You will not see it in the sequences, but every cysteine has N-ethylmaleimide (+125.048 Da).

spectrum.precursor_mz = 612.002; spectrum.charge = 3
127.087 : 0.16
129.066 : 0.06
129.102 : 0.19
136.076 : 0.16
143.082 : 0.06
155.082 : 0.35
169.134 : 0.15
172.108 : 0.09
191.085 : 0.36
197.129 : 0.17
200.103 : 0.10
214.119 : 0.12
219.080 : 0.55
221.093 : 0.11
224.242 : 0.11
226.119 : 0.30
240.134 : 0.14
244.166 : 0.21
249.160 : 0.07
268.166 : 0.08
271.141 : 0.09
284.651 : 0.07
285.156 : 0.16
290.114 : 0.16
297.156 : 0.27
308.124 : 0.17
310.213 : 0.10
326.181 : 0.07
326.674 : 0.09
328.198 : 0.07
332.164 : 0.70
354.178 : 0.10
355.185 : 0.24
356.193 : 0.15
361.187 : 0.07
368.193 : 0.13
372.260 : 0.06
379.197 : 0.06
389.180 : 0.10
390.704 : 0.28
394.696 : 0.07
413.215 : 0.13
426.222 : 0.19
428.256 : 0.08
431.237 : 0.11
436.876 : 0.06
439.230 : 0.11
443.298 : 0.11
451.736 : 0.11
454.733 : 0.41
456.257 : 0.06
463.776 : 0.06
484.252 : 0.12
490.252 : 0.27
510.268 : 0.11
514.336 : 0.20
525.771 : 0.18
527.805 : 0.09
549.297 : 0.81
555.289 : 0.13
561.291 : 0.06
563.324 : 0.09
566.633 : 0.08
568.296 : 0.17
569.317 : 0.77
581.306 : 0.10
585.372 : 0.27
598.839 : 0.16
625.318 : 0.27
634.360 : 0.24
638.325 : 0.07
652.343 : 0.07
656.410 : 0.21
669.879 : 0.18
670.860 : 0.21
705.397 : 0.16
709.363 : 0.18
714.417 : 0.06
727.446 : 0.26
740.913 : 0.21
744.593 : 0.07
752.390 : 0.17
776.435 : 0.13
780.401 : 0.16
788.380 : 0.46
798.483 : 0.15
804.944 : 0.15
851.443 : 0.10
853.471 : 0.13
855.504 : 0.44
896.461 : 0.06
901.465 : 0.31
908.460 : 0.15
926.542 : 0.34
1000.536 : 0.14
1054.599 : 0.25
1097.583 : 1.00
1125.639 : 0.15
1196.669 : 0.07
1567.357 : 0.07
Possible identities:
  GAPGAAAAAAAGAAGAAAAAAKPK - 99%
Molecular formula: C78H132N26O25 | Calculated monoisotopic mass: 1832.9857 Da | Explained intensity: 41% | Bonds covered: 20 of 23 | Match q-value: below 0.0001 | Taxon: Drosophila melanogaster
Matched peaks: b2 129.066, y1-H2O 129.102, internal-GAA 200.103, internal-AAA 214.119, b3 226.119, y2 244.166, y5-NH3 2+ 249.160, internal-GAAA 271.141, internal-AAAA 285.156, internal-APGA 297.156, a5 326.181, b5 354.178, internal-PGAAA 368.193, y3 372.260, y10 2+ 428.256, internal-PGAAAA 439.230, y4 443.298, y11 2+ 463.776, y5 514.336, y13 2+ 527.805, y14 2+ 563.324, y22 3+ 569.317, y6 585.372, y15 2+ 598.839, y16 2+ 634.360, b9 638.325, y7 656.410, y17 2+ 669.879, y18 2+ 705.397, b10 709.363, y8 727.446, y19 2+ 740.913, y20 2+ 776.435, b11 780.401, y9 798.483, y21 2+ 804.944, y22 2+ 853.471, y10 855.504, b13 908.460, y11 926.542, y13 1054.599, y14 1125.639, y15 1196.669
Apparently also in the isolation window: M[Oxidation]ALYGSVPVIYGHGAQR (3+), giving b2 219.080, b3 332.164, y4 431.237, y5 568.296, y6 625.318, y7 788.380, y8 901.465, y9 1000.536, y10 1097.583

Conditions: Species: Drosophila melanogaster. Recorded for this sample: strain: S2R+; material: cells; genotype: control knockdown (lacZ dsRNA). Digestion of the proteins employed trypsin. Instrument and fragmentation method: Q Exactive Plus, HCD.